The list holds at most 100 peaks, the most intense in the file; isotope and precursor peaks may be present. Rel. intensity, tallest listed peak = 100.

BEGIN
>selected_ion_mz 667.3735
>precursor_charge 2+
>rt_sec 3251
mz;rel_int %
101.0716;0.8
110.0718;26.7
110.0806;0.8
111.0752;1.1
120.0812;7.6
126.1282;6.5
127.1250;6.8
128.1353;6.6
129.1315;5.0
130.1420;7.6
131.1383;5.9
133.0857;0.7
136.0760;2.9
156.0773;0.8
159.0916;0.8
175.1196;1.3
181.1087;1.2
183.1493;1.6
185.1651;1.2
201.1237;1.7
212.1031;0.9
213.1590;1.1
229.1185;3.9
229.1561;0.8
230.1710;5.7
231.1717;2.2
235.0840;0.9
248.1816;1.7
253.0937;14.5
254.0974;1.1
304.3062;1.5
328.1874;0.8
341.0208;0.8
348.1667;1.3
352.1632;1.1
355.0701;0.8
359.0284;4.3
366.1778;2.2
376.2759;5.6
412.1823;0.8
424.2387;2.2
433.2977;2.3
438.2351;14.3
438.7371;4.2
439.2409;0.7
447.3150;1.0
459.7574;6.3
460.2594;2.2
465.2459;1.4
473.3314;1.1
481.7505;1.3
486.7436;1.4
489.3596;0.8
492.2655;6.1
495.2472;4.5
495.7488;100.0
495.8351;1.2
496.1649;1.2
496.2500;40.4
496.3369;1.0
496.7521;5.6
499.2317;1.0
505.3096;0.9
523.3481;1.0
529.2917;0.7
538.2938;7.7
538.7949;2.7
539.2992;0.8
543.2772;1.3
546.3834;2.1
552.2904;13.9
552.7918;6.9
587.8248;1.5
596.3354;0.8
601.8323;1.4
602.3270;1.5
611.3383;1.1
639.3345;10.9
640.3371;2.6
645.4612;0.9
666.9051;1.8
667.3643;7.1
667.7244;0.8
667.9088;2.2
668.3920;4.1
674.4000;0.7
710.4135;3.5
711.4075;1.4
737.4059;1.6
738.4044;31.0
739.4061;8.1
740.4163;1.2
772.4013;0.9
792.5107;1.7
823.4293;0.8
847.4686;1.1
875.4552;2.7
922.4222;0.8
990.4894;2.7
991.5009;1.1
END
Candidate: (tmt)-FDFVHDLVL
Reliability: 0.99
Modifications: a TMT 6/10/11-plex tag on the N-terminus | Formula: C62[13C]4H97N12[15N]O16 | Monoisotopic mass: 1332.7281 Da | Precursor mass error: +3.3 ppm | Matched intensity: 78% | Cleavages seen: 6 of 8 | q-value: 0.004 | Source protein: Clathrin heavy chain 1 (Cltc, P11442) | Location: 781-789 | Organism: Rattus norvegicus | Measured neutral mass: 1332.732 Da | Order not shown by the fragments: F1-D2, V8-L9
Interpreted peaks: H immonium = 110.07, H immonium isotope = 111.08, F immonium = 120.08, reporter = 126.13, reporter = 127.13, reporter = 128.14, reporter = 129.13, reporter = 130.14, reporter = 131.14, internal DL-CO = 201.12, y2-H2O = 213.16, internal DL = 229.12, cleaved tag = 230.17, cleaved tag isotope = 231.17, internal HD = 253.09, internal HD isotope = 254.10, internal DLV = 328.19, internal VHD = 352.16, internal HDL = 366.18, b5^2+ = 438.24, b5^2+ isotope = 438.74, b5^2+ 2nd isotope = 439.24, internal VHDL = 465.25, b6-H2O^2+ = 486.74, b2 = 492.27, b6^2+ = 495.75, b6^2+ isotope = 496.25, b6^2+ 2nd isotope = 496.75, internal DFVH = 499.23, b7^2+ = 552.29, b7^2+ isotope = 552.79, y5 = 596.34, a3 = 611.34, b3 = 639.33, b3 isotope = 640.34, a4 = 710.41, b4 = 738.40, b4 isotope = 739.41, b4 2nd isotope = 740.42, a5 = 847.47, b5 = 875.46, b6 = 990.49, b6 isotope = 991.50

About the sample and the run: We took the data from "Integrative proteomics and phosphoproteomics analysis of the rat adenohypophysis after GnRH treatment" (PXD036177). Source organism: Rattus norvegicus. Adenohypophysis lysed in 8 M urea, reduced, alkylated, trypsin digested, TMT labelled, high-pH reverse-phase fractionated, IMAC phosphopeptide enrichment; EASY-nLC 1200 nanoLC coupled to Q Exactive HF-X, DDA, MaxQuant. Sample conditions: material: adenohypophysis; multiplexed conditions: negative control and GnRH (gonadorelin) treated. Proteins were subjected to digestion with trypsin. Frag. method: HCD.